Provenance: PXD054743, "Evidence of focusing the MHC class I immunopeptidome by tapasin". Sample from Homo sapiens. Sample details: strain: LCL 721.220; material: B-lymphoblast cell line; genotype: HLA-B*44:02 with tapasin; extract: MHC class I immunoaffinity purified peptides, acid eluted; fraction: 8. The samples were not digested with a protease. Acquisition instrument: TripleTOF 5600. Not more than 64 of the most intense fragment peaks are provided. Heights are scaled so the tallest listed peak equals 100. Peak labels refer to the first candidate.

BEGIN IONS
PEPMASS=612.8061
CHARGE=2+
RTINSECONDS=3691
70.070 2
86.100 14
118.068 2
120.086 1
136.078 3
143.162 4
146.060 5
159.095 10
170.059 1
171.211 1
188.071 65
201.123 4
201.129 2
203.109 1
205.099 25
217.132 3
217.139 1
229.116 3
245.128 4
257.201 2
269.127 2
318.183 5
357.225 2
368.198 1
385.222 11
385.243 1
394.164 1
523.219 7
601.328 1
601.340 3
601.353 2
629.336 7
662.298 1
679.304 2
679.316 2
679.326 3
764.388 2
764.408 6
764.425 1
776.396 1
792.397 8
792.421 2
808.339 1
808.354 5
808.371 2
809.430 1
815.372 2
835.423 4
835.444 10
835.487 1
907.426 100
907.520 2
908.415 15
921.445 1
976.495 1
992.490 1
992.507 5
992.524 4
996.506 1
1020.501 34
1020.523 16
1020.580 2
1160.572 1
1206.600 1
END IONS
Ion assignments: y_1+ at 205.099; y_2+ at 318.183; y_7+ at 996.506; b_2+ at 229.116; b_3+ at 385.222; b_5+ at 629.336; b_6+ at 792.397; b_7+ at 907.426; b_8+ at 1020.523; b_3-NH3+ at 368.198; a_2+ at 201.123; a_3+ at 357.225; a_5+ at 601.353; a_6+ at 764.408; a_8+ at 992.524; internal PF at 245.128; internal PFYD at 523.219; imm. Y at 136.078; imm. W at 159.095
Suggested sequence: VERPFYDLW - 0.99
PTMs: none
Calculated monoisotopic mass: 1223.5975 Da
Explained intensity: 50%
Source protein: Ribosome biogenesis protein NOP53 (NOP53, Q9NZM5)
Taxon: Homo sapiens
Neutral mass: 1223.598 Da
Residues the ladder does not order: V1-E2, P4-F5